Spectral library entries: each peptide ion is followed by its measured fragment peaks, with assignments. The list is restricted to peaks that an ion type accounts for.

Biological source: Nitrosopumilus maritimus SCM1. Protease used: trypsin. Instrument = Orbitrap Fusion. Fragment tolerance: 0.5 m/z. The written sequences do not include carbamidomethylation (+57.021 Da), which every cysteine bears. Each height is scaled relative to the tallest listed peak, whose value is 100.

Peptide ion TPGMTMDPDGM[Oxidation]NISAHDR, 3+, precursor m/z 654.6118
171.1 = 11.0 <a2>
175.2 = 17.3 <y1>
199.1 = 8.5 <b2>
256.2 = 15.3 <b3>
290.1 = 9.3 <y2>
387.2 = 8.4 <b4>
427.3 = 10.4 <y3>
498.3 = 22.7 <y4>
585.3 = 100.0 <y5>
586.3 = 24.8 <y5 M+1>
614.8 = 29.8 <y11^2>
672.3 = 9.3 <y12^2>
698.4 = 17.1 <y6>
734.4 = 27.8 <b7>
735.3 = 10.8 <b7 M+1>
812.5 = 26.1 <y7>
946.4 = 9.4 <b9>
1003.5 = 16.4 <b10>
How sure: confident, 98%

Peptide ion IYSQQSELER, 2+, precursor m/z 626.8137
136.1 = 30.2 <immonium Y>
175.1 = 13.8 <y1>
249.2 = 55.6 <a2>
277.2 = 18.3 <b2>
381.2 = 7.8 <y6^2>
617.9 = 6.2 <p-18^2>
633.3 = 28.5 <y5>
634.4 = 6.5 <y5 M+1>
761.4 = 28.9 <y6>
762.4 = 10.7 <y6 M+1>
872.4 = 6.6 <y7-17>
889.5 = 14.5 <y7>
890.4 = 7.7 <y7 M+1>
976.5 = 100.0 <y8>
977.5 = 48.3 <y8 M+1>
1139.6 = 17.1 <y9>
1140.6 = 11.2 <y9 M+1>
How sure: confident, 99%

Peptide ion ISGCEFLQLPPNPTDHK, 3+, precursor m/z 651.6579
173.2 = 8.0 <a2>
201.1 = 9.0 <b2>
284.2 = 19.3 <y2>
444.3 = 12.6 <y8-18^2>
453.2 = 42.6 <y8^2>
597.4 = 16.9 <y5>
676.3 = 8.9 <b6-18>
694.4 = 22.0 <b6>
695.4 = 6.8 <b6 M+1>
711.4 = 8.6 <y6>
807.5 = 10.9 <b7>
808.5 = 31.6 <y7>
809.4 = 10.4 <y7 M+1>
887.5 = 7.5 <y8-18>
905.6 = 100.0 <y8>
906.5 = 42.4 <y8 M+1>
935.5 = 26.0 <b8>
936.5 = 9.5 <b8 M+1>
1018.6 = 12.9 <y9>
How sure: confident, 99%

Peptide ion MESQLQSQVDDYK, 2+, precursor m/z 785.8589
129.1 = 25.7 <y1-18>
136.1 = 16.4 <immonium Y>
147.1 = 24.2 <y1>
233.1 = 57.8 <a2>
261.1 = 69.5 <b2>
310.2 = 42.9 <y2>
348.1 = 18.6 <b3>
425.2 = 25.4 <y3>
458.2 = 28.3 <b4-18>
476.2 = 28.1 <b4>
540.3 = 48.5 <y4>
541.3 = 20.7 <y4 M+1>
589.3 = 16.7 <b5>
639.4 = 26.7 <y5>
767.5 = 21.5 <y6>
836.5 = 14.7 <y7-18>
854.5 = 100.0 <y7>
855.4 = 38.6 <y7 M+1>
965.5 = 59.8 <y8-17>
966.4 = 19.8 <y8-17 M+1>
982.5 = 86.6 <y8>
983.5 = 35.8 <y8 M+1>
1095.7 = 70.9 <y9>
1096.6 = 47.4 <y9 M+1>
1310.7 = 57.1 <y11>
1311.7 = 40.4 <y11 M+1>
How sure: confident, 99%

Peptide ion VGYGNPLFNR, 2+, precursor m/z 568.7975
120.1 = 25.8 <immonium F>
129.1 = 8.9 <a2>
136.1 = 53.8 <immonium Y>
175.1 = 7.2 <y1>
289.2 = 6.9 <y2>
323.7 = 11.2 <y5^2>
436.3 = 10.8 <y3>
474.2 = 10.9 <b5-17>
646.5 = 100.0 <y5>
647.4 = 34.7 <y5 M+1>
760.5 = 22.3 <y6>
761.4 = 10.1 <y6 M+1>
817.5 = 45.4 <y7>
818.5 = 21.4 <y7 M+1>
980.5 = 9.0 <y8>
1037.6 = 22.4 <y9>
1038.6 = 17.9 <y9 M+1>
How sure: confident, 99%

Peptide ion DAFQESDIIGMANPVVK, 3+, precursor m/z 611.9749
159.1 = 8.9 <a2>
173.2 = 8.9 <y3^2>
187.1 = 6.8 <b2>
246.2 = 7.2 <y2>
442.3 = 31.9 <y4>
443.3 = 11.0 <y4 M+1>
462.2 = 8.3 <b4>
556.4 = 15.3 <y5>
591.3 = 16.2 <b5>
627.4 = 26.5 <y6>
628.4 = 11.4 <y6 M+1>
758.5 = 19.0 <y7>
759.5 = 6.0 <y7 M+1>
775.3 = 9.1 <b7-18>
793.3 = 24.2 <b7>
794.3 = 13.7 <b7 M+1>
815.5 = 100.0 <y8>
816.5 = 43.3 <y8 M+1>
889.3 = 5.6 <b8-17>
906.4 = 14.2 <b8>
907.4 = 8.4 <b8 M+1>
928.6 = 11.5 <y9>
929.5 = 8.6 <y9 M+1>
How sure: confident, 99%